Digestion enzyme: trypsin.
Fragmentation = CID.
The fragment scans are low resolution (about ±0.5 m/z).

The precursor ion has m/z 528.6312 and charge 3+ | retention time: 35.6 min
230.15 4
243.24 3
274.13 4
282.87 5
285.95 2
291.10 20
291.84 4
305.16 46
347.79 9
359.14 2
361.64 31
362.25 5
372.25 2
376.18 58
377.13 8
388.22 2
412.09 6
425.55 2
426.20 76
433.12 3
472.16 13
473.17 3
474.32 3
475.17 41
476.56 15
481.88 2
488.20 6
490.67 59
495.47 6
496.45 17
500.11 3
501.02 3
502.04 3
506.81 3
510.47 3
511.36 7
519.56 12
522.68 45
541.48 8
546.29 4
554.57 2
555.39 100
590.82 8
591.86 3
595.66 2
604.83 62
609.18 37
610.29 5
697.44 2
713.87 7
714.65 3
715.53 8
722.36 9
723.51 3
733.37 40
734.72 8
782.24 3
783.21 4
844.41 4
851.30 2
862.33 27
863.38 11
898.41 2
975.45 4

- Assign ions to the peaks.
  376.18 (y1), 475.17 (y2), 733.37 (y4), 862.33 (y5), 975.45 (y6), 488.20 (y6^2), 472.16 (b2), 609.18 (b3), 305.16 (b3^2), 722.36 (b4), 361.64 (b4^2), 851.30 (b5), 426.20 (b5^2), 490.67 (b6^2), 555.39 (b7^2), 604.83 (b8^2), 844.41 (y5-H2O), 522.68 (parent-H2O^3), 377.13 (y1 13C), 473.17 (b2 13C), 610.29 (b3 13C), 723.51 (b4 13C), 863.38 (y5 13C)

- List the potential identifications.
  [+229.1629]-NQHLEEEVK[+229.1629] - 99%

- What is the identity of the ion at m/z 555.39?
  At m/z 555.39 the ion is b7^2, which denotes the first 7 residues (NQHLEEE), charge 2+.

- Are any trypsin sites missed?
  No missed sites.

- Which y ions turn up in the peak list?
  y1, y2, y4, y5 and y6.